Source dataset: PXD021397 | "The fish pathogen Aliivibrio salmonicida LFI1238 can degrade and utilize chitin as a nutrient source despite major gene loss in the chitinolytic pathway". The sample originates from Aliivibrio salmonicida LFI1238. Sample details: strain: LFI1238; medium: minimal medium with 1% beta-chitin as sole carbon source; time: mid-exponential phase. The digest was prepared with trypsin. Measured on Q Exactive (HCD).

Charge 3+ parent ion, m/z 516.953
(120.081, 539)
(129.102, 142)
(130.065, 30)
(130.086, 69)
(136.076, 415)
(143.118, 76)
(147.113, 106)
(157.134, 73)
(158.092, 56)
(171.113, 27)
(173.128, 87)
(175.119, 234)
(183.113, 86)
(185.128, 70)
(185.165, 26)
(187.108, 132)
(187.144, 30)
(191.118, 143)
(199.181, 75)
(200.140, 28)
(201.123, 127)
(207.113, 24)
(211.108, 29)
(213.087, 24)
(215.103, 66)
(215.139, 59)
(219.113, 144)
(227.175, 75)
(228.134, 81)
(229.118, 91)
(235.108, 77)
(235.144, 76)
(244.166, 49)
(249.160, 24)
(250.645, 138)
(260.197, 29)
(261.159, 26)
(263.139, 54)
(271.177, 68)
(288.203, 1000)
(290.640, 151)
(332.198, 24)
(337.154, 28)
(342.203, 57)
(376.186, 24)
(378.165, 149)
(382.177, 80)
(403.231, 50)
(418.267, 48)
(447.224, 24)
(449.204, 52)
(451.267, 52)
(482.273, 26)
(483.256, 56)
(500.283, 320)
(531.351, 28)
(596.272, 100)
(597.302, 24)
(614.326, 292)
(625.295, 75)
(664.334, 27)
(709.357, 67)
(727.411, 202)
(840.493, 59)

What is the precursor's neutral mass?
With 1.00728 as the proton mass, (m/z − 1.00728) × 3 = 1547.837 Da.

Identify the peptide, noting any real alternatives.
FAYVDILLNPDIR (secure, 99%)

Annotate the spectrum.
| m/z | ion |
|---|---|
| 120.081 | F immonium |
| 136.076 | Y immonium |
| 158.092 | y1-NH3 |
| 175.119 | y1 |
| 187.108 | VD-CO internal |
| 191.118 | a2 |
| 199.181 | IL-CO internal |
| 200.140 | LN-CO internal |
| 201.123 | DI-CO internal |
| 207.113 | AY-CO internal |
| 213.087 | PD internal |
| 215.103 | VD internal |
| 219.113 | b2 |
| 227.175 | IL internal |
| 228.134 | LN internal |
| 229.118 | DI internal |
| 235.108 | AY internal |
| 235.144 | YV-CO internal |
| 250.645 | y4++ |
| 263.139 | YV internal |
| 271.177 | y2-NH3 |
| 288.203 | y2 |
| 342.203 | DIL internal |
| 378.165 | YVD internal |
| 382.177 | b3 |
| 403.231 | y3 |
| 449.204 | AYVD internal |
| 482.273 | y4-H2O |
| 483.256 | y4-NH3 |
| 500.283 | y4 |
| 596.272 | b5 |
| 597.302 | y5-NH3 |
| 614.326 | y5 |
| 709.357 | b6 |
| 727.411 | y6 |
| 840.493 | y7 |

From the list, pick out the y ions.
y1, y2, y3, y4, y5, y6 and y7.

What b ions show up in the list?
b2, b3, b5 and b6.